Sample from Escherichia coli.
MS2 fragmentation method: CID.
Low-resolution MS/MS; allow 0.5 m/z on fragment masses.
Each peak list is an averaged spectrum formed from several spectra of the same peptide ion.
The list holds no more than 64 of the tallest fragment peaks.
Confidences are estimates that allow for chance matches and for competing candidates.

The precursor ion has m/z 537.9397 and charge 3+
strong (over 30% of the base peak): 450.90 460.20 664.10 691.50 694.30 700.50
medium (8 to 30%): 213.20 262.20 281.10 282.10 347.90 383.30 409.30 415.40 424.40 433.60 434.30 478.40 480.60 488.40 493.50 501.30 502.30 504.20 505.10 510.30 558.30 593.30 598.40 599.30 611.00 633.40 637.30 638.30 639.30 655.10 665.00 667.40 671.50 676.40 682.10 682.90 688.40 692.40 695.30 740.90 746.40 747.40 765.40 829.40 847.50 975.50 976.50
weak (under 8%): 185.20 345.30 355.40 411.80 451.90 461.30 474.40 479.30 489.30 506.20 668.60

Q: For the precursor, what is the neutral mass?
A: 1610.797 Da, which is the difference m/z − 1.00728 multiplied by 3.

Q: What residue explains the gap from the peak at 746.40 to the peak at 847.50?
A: Observed 101.10, residue mass 101.05, matched to threonine (T).

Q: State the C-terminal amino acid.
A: Arginine, written R.

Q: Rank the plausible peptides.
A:
#1 LVDFSALTAGLDM[Oxidation]SR | 99%

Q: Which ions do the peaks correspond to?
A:
* 185.20 = a2
* 213.20 = b2
* 262.20 = y2
* 347.90 = y6²⁺
* 383.30 = y7²⁺
* 409.30 = y3
* 415.40 = b8-H2O²⁺
* 424.40 = b8²⁺
* 450.90 = b9-H2O²⁺
* 460.20 = b9²⁺
* 488.40 = b10²⁺
* 593.30 = b12-H2O²⁺
* 633.40 = b6
* 637.30 = y5
* 638.30 = y5+i
* 691.50 = y13-H2O²⁺
* 694.30 = y6
* 695.30 = y6+i
* 700.50 = y13²⁺
* 746.40 = b7
* 747.40 = b7+i
* 765.40 = y7
* 829.40 = b8-H2O
* 847.50 = b8
* 975.50 = b10
* 976.50 = b10+i

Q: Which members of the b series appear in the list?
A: b2, b6, b7, b8, b9 and b10.

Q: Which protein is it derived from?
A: Nicotinate phosphoribosyltransferase (pncB, P18133), residues 154 to 168.

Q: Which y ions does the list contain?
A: y2, y3, y5, y6, y7 and y13.

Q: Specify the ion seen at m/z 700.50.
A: You are looking at y13²⁺ at m/z 700.50, which corresponds to the last 13 residues (DFSALTAGLDMSR), charge 2+.